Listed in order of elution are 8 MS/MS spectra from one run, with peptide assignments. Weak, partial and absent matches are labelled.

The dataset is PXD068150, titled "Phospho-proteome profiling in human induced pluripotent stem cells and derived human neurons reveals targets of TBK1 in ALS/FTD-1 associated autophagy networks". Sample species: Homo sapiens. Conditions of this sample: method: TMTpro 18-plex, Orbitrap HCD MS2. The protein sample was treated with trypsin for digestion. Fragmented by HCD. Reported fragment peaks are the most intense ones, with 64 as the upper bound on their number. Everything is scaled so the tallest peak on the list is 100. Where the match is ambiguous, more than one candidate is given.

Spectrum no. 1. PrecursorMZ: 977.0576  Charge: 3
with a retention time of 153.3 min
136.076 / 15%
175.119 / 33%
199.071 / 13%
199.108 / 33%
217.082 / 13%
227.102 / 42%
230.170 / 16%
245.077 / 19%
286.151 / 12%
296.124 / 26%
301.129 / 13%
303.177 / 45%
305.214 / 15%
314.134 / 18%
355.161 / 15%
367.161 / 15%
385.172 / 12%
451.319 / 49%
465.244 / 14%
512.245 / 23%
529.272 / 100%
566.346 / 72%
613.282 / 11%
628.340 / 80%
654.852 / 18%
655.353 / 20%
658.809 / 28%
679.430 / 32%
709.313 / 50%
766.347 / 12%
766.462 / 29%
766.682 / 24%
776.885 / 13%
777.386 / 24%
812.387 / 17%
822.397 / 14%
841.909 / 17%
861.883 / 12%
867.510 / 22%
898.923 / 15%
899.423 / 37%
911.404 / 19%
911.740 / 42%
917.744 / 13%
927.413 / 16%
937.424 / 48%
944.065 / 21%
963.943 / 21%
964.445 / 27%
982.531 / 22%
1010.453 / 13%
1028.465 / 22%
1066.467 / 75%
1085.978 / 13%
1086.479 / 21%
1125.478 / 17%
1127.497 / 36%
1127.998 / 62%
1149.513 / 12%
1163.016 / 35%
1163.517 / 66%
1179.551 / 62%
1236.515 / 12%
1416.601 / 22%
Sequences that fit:
  (tmtpro)-C(cam)EDLDELHY(ph)QDTDS(ph)DVPEQR isolated at M+1 (favoured, 70%)
  (tmtpro)-C(cam)EDLDELHYQDT(ph)DS(ph)DVPEQR isolated at M+1 (outside chance, 25%)
Localization is not certain.
Annotated peaks (best match):
| m/z | ion |
|---|---|
| 529.27 | y4 |
| 628.34 | y5 |
| 1066.47 | b6 |
| 1179.55 | b7 |
| 709.31 | b3 |
| 937.42 | b5 |
| 303.18 | y2 |
| 175.12 | y1 |
| 658.81 | b8^2 |
| 512.25 | y4-NH3 |
| 1028.47 | y9-H3PO4 |
| 944.07 | p-H3PO4^3 |
| 812.39 | y7-H3PO4 |
| 927.41 | y8-H3PO4 |
| 136.08 | Y immonium |
| 305.21 | intact tag |
| 355.16 | PEQ internal |
| 465.24 | b1 |
| 822.40 | b4 |
| 286.15 | y2-NH3 |

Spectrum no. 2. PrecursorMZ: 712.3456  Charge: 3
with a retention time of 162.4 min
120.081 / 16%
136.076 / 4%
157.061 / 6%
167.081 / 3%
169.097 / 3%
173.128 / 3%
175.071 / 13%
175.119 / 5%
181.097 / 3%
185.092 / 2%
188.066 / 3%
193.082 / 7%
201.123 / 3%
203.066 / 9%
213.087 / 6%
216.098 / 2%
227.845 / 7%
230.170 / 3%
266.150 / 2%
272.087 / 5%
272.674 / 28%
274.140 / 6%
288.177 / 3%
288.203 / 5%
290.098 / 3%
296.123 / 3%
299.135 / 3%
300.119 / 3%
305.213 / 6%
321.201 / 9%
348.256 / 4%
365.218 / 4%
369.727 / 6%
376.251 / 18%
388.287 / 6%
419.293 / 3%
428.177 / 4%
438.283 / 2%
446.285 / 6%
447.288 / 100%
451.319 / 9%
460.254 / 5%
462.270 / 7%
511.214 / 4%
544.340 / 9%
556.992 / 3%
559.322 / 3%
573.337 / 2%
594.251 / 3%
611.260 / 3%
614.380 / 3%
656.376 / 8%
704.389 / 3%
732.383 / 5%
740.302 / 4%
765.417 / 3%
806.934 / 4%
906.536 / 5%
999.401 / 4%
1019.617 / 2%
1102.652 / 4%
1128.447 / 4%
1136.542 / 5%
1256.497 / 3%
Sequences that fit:
  (tmtpro)-AAPPPPALT(ph)PDSQTVDSS (uncertain, 55%)
  (tmtpro)-AAPPPPALTPDS(ph)QTVDSS (outside chance, 30%)
Localization is not certain.
Annotated peaks (best match):
| m/z | ion |
|---|---|
| 447.29 | b2 |
| 376.25 | b1 |
| 175.07 | y2-H2O |
| 544.34 | b3 |
| 193.08 | y2 |
| 305.21 | intact tag |
| 460.25 | PPPPA internal |
| 906.54 | b7 |
| 348.26 | a1 |
| 428.18 | PDSQ internal |
| 1102.65 | b9-H3PO4 |
| 419.29 | a2 |
| 300.12 | PDS internal |
| 290.10 | y3-H2O |
| 1019.62 | b8 |
| 266.15 | APP internal |
| 573.34 | PPPPAL internal |

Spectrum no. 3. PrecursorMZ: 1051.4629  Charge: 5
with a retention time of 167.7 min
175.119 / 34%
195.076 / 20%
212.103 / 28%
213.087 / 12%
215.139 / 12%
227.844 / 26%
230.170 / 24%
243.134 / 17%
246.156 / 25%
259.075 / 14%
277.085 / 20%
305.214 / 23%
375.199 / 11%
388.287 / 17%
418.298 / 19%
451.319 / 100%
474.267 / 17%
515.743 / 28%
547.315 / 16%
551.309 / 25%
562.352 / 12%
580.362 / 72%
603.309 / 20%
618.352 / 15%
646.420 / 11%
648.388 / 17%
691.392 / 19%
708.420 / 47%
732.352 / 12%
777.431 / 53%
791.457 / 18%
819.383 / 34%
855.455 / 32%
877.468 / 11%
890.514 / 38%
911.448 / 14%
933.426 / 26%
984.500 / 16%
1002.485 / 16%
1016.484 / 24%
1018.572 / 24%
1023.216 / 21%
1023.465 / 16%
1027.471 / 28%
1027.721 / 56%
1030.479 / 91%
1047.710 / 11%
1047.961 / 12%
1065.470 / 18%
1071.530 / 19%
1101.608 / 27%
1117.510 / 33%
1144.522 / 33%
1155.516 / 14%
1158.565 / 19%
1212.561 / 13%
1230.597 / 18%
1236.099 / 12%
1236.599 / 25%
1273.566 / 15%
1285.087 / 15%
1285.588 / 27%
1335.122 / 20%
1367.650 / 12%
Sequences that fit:
  (tmtpro)-NQATSATS(ph)EK(tmtpro)DNDDDQS(ph)DK(tmtpro)GTYT(ph)IELENPNSEEVEAR (outside chance, 10%)
  (tmtpro)-NQATSATS(ph)EK(tmtpro)DNDDDQS(ph)DK(tmtpro)GT(ph)YTIELENPNSEEVEAR (outside chance, 10%)
  (tmtpro)-NQATSAT(ph)SEK(tmtpro)DNDDDQS(ph)DK(tmtpro)GTYT(ph)IELENPNSEEVEAR (outside chance, 5%)
  (tmtpro)-NQATSATS(ph)EK(tmtpro)DNDDDQSDK(tmtpro)GT(ph)YT(ph)IELENPNSEEVEAR (outside chance, 5%)
Localization is not certain.
Annotated peaks (best match):
| m/z | ion |
|---|---|
| 1030.48 | y9 |
| 175.12 | y1 |
| 819.38 | y7 |
| 1144.52 | y10 |
| 515.74 | y9^2 |
| 933.43 | y8 |
| 246.16 | y2 |
| 305.21 | intact tag |
| 603.31 | y5 |
| 474.27 | y4 |
| 547.32 | b2 |
| 618.35 | b3 |
| 1273.57 | y11 |
| 911.45 | b11^2 |
| 732.35 | y6 |
| 375.20 | y3 |
| 877.47 | b6 |

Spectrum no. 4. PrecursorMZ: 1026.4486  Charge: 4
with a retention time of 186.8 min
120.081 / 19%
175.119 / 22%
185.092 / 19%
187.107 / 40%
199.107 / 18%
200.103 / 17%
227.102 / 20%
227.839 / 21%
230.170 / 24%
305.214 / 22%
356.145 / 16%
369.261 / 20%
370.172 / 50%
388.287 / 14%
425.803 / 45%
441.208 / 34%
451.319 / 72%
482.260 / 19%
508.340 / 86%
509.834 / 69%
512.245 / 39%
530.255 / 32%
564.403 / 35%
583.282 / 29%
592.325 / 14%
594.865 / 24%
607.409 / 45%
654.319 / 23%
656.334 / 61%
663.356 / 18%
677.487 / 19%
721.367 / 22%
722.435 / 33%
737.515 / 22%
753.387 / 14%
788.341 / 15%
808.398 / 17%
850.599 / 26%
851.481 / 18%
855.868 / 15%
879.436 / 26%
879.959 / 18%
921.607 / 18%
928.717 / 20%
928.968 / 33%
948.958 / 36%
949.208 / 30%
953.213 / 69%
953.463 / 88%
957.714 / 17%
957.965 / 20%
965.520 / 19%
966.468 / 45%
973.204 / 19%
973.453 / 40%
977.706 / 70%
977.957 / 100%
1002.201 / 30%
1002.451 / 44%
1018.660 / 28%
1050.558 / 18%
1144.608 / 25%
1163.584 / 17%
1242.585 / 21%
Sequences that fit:
  (tmtpro)-K(tmtpro)LPGS(ph)DS(ph)ENEELLNGHAS(ph)DS(ph)ENEDVGK(tmtpro) (probable, 85%)
Annotated peaks:
| m/z | ion |
|---|---|
| 508.34 | y2 |
| 451.32 | y1 |
| 425.80 | b2^2 |
| 607.41 | y3 |
| 722.44 | y4 |
| 850.60 | b2 |
| 594.87 | b6-H3PO4^2 |
| 305.21 | intact tag |
| 737.52 | b1 |
| 369.26 | b1^2 |
| 965.52 | y6 |
| 851.48 | y5 |
| 1163.58 | y8-H3PO4 |
| 855.87 | y13-H3PO4^2 |

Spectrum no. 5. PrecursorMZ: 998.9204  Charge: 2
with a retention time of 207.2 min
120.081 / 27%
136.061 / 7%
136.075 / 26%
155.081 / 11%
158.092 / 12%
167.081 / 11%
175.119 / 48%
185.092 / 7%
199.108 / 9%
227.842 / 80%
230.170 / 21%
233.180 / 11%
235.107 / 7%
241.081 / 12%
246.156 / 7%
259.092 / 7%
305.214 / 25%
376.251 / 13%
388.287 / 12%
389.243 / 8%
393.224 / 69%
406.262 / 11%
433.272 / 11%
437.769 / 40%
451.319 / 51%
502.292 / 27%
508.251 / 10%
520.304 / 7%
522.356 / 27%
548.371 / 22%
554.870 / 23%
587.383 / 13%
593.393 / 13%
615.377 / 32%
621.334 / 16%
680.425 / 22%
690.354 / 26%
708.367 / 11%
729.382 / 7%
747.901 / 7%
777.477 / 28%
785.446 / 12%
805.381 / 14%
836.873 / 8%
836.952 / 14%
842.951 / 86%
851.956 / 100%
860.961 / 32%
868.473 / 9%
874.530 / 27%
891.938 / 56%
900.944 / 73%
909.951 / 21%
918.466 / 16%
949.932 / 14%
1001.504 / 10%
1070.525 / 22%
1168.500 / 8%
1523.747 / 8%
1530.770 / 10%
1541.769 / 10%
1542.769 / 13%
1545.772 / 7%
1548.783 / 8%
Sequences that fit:
  (tmtpro)-AGSIS(ph)T(ph)LDS(ph)LDFAR (uncertain, 40%)
  (tmtpro)-AGS(ph)IS(ph)TLDS(ph)LDFAR (outside chance, 35%)
  (tmtpro)-AGS(ph)IST(ph)LDS(ph)LDFAR (outside chance, 20%)
Localization is not certain.
Annotated peaks (best match):
| m/z | ion |
|---|---|
| 393.22 | y3 |
| 175.12 | y1 |
| 615.38 | b4-H2O |
| 502.29 | b3-H2O |
| 120.08 | F immonium |
| 690.35 | y6-H3PO4 |
| 305.21 | intact tag |
| 621.33 | y5 |
| 918.47 | y8-H3PO4 |
| 805.38 | y7-H3PO4 |
| 949.93 | p-H3PO4^2 |
| 376.25 | b1 |
| 158.09 | y1-NH3 |
| 433.27 | b2 |
| 508.25 | y4 |
| 246.16 | y2 |
| 520.30 | b3 |

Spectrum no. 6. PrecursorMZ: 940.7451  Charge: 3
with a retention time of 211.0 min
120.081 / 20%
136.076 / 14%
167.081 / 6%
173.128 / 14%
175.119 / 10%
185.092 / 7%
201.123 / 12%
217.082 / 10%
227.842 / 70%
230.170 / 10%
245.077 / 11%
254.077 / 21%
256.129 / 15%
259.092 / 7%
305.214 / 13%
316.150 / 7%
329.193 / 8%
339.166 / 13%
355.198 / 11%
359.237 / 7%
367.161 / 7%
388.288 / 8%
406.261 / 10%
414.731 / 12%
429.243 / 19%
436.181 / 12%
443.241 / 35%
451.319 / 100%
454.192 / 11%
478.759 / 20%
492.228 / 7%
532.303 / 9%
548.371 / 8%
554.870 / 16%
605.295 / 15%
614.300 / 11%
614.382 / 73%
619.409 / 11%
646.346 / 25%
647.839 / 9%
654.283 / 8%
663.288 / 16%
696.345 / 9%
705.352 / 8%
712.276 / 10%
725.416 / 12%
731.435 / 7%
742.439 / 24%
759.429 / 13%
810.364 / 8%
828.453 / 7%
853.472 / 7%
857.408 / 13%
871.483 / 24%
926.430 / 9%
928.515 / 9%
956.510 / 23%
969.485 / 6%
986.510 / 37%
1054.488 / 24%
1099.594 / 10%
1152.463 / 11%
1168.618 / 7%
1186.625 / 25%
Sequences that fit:
  (tmtpro)-TGS(ph)NIS(ph)GASS(ph)DISLDEQYK(tmtpro) (uncertain, 60%)
  (tmtpro)-TGS(ph)NIS(ph)GAS(ph)SDISLDEQYK(tmtpro) (outside chance, 35%)
Localization is not certain.
Annotated peaks (best match):
| m/z | ion |
|---|---|
| 451.32 | y1 |
| 614.38 | y2 |
| 986.51 | y5 |
| 646.35 | b4-H3PO4 |
| 1186.63 | y7 |
| 871.48 | y4 |
| 1054.49 | b8-H3PO4 |
| 742.44 | y3 |
| 136.08 | Y immonium |
| 173.13 | IS-CO internal |
| 857.41 | b5 |
| 305.21 | intact tag |
| 759.43 | b5-H3PO4 |
| 725.42 | y3-NH3 |
| 201.12 | IS internal |
| 1152.46 | b8 |
| 245.08 | DE internal |
| 1099.59 | y6 |
| 406.26 | b1 |
| 217.08 | DE-CO internal |
| 926.43 | b6-H3PO4 |
| 532.30 | b3-H3PO4 |
| 853.47 | y4-H2O |
| 316.15 | DIS internal |
| 1168.62 | y7-H2O |
| 969.49 | y5-NH3 |

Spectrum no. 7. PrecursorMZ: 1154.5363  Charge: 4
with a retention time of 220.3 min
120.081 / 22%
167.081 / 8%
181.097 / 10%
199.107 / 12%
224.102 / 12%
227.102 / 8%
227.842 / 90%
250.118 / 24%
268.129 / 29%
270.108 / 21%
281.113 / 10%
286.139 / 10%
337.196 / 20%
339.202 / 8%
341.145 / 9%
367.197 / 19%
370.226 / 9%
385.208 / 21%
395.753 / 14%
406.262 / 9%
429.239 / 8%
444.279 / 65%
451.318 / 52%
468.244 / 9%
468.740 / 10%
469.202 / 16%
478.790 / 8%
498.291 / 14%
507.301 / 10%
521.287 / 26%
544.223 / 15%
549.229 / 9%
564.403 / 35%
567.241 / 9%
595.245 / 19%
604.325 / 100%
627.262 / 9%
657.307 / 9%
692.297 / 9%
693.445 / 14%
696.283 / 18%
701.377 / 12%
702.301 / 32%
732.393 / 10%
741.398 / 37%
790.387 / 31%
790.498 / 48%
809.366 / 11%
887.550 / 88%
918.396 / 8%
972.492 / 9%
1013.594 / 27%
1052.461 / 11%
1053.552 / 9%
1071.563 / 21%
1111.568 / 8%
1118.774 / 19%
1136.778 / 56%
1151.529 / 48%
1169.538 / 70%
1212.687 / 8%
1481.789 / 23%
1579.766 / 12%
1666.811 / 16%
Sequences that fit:
  (tmtpro)-TDT(ph)PPSSVPTSVIST(ph)PSTEEIQSETPGDAQGS(ph)PPELK(tmtpro) (outside chance, 25%)
  (tmtpro)-TDT(ph)PPSSVPTSVISTPSTEEIQS(ph)ETPGDAQGS(ph)PPELK(tmtpro) (outside chance, 15%)
  (tmtpro)-TDT(ph)PPSSVPTSVISTPS(ph)TEEIQSETPGDAQGS(ph)PPELK(tmtpro) (outside chance, 10%)
  (tmtpro)-TDT(ph)PPSSVPTS(ph)VISTPSTEEIQSETPGDAQGS(ph)PPELK(tmtpro) (outside chance, 10%)
Localization is not certain.
Annotated peaks (best match):
| m/z | ion |
|---|---|
| 604.33 | b3-H3PO4 |
| 887.55 | y5 |
| 1169.54 | b8 |
| 444.28 | y5^2 |
| 451.32 | y1 |
| 790.50 | y4 |
| 1151.53 | b8-H2O |
| 741.40 | y12-H3PO4^2 |
| 564.40 | y2 |
| 702.30 | b3 |
| 790.39 | y12^2 |
| 268.13 | PTS-H2O internal |
| 1013.59 | y7-H3PO4 |
| 521.29 | b2 |
| 1481.79 | y12-H3PO4 |
| 1071.56 | b8-H3PO4 |
| 270.11 | PGD internal |
| 385.21 | SVPT internal |
| 469.20 | PGDAQ internal |
| 1666.81 | b13 |
| 544.22 | PSTEE internal |
| 395.75 | y4^2 |
| 498.29 | PTSVI internal |
| 693.45 | y3 |
| 199.11 | PT internal |
| 701.38 | b4-H3PO4 |
| 1579.77 | y12 |
| 1052.46 | b7-H2O |
| 507.30 | y7-H3PO4^2 |
| 286.14 | PTS internal |
| 181.10 | PT-H2O internal |
| 341.15 | PGDA internal |
| 468.24 | PPSSV internal |
| 406.26 | b1 |
| 657.31 | PSTEEI internal |
| 972.49 | b7-H3PO4 |
| 1111.57 | y7 |
| 1212.69 | y9-H3PO4 |
| 227.10 | PE internal |
| 478.79 | y6-H3PO4^2 |

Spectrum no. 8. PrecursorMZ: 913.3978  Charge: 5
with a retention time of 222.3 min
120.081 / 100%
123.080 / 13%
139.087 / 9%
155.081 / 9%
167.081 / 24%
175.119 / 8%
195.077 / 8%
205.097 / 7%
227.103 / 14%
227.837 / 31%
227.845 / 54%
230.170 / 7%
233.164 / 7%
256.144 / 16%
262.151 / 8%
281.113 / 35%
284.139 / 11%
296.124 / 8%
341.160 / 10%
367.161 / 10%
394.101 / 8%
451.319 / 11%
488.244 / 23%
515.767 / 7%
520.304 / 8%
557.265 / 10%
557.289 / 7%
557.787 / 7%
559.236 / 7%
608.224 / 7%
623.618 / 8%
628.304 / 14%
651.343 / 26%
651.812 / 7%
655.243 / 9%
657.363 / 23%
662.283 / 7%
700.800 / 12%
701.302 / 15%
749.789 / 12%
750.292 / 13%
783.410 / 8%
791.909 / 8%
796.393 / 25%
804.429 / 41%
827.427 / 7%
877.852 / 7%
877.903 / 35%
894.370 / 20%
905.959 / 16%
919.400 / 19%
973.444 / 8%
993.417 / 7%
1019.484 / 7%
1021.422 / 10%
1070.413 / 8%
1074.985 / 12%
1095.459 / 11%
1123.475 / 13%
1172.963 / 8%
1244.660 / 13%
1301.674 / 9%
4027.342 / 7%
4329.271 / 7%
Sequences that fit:
  (tmtpro)-QSHFPETLGPPSASSPES(ph)PVLAAS(ph)PEPWGPS(ph)PAAS(ph)PESR (outside chance, 25%)
  (tmtpro)-QSHFPETLGPPSASS(ph)PES(ph)PVLAASPEPWGPS(ph)PAAS(ph)PESR (outside chance, 25%)
  (tmtpro)-QSHFPETLGPPSASS(ph)PESPVLAAS(ph)PEPWGPS(ph)PAAS(ph)PESR (outside chance, 20%)
  (tmtpro)-QSHFPETLGPPSAS(ph)SPES(ph)PVLAASPEPWGPS(ph)PAAS(ph)PESR (outside chance, 5%)
Localization is not certain.
Annotated peaks (best match):
| m/z | ion |
|---|---|
| 120.08 | F immonium |
| 804.43 | b4 |
| 651.34 | b9^2 |
| 796.39 | y8-H3PO4 |
| 488.24 | y4 |
| 657.36 | b3 |
| 894.37 | y8 |
| 256.14 | PW-CO internal |
| 701.30 | y13-H3PO4^2+i |
| 227.10 | PE internal |
| 628.30 | y6-H3PO4 |
| 1244.66 | b8 |
| 750.29 | y13^2+i |
| 749.79 | y13^2 |
| 700.80 | y13-H3PO4^2 |
| 284.14 | PW internal |
| 341.16 | PWG internal |
| 557.27 | y5-H3PO4 |
| 155.08 | GP internal |
| 655.24 | y5 |
| 1301.67 | b9 |
| 394.10 | PES(ph) internal |
| 262.15 | y2 |
| 520.30 | b2 |
| 175.12 | y1 |
| 791.91 | b12^2 |
| 515.77 | b6^2 |
| 557.79 | b7-H2O^2+i |
| 827.43 | b13^2 |
| 559.24 | y11-H3PO4^2 |
| 557.29 | b7-H2O^2 |
| 608.22 | y11^2 |